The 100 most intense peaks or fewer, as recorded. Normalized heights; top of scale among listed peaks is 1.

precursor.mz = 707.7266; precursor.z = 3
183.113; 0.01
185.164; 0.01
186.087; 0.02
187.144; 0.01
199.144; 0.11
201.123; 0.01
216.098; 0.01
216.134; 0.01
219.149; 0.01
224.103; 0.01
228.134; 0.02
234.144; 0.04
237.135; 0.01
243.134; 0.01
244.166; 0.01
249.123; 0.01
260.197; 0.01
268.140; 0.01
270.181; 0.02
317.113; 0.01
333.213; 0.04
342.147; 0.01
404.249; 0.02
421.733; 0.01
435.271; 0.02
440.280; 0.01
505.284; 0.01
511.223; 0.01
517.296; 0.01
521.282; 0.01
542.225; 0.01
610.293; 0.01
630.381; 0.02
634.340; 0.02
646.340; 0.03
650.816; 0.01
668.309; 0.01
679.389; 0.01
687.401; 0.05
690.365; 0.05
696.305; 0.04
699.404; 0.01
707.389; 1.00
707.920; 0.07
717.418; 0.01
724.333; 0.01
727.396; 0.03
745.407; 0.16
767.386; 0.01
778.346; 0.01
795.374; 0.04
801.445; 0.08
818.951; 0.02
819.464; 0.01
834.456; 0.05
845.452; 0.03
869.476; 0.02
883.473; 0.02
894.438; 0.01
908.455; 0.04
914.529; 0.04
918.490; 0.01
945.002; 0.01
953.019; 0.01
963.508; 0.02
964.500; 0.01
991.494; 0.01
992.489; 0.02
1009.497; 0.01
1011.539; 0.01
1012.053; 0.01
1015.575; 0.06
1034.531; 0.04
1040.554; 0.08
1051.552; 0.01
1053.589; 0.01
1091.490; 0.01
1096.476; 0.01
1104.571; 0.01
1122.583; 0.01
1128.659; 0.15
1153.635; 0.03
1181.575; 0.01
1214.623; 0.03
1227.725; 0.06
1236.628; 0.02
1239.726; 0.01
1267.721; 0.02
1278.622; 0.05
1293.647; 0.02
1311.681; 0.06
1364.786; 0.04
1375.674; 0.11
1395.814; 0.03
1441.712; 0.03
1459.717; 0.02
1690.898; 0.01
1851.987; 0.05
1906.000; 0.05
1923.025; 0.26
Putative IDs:
  VVANTSNAHVLTINGPSIVSK | almost certain
Chemical formula: C92H157N27O30 | Precursor mass error: -0.5 ppm | Intensity explained: 31% | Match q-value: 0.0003 | From protein: ATPase family gene 2 protein (AFG2, P32794) | Protein positions: 298-318 | Taxon: Saccharomyces cerevisiae | Neutral mass: 2120.158 Da | Residues the ladder does not order: S6-A8, P16-I18, S20-K21
Peaks accounted for: 183.11 -> int(SI-H2O) | 186.09 -> int(AN) | 199.14 -> b2 | 201.12 -> int(SI) | 216.10 -> int(NT) | 216.13 -> y2-H2O | 228.13 -> int(IN) | 234.14 -> y2 | 237.14 -> int(HV) | 270.18 -> b3 | 333.21 -> y3 | 630.38 -> y6 | 687.40 -> y7 | 801.45 -> y8 | 818.95 -> y16++ | 869.48 -> y17++ | 894.44 -> b9 | 914.53 -> y9 | 953.02 -> y19-H2O++ | 1015.58 -> y10 | 1128.66 -> y11 | 1227.73 -> y12 | 1364.79 -> y13 | 1851.99 -> y18 | 1906.00 -> y19-NH3 | 1923.03 -> y19

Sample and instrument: The sample was sourced from Saccharomyces cerevisiae. Conditions of this sample: material: affinity pull-down eluate. Cleavage enzyme: trypsin. Measured on Orbitrap Fusion Lumos. Fragments with a clear isotope pattern were recalculated as singly charged ions.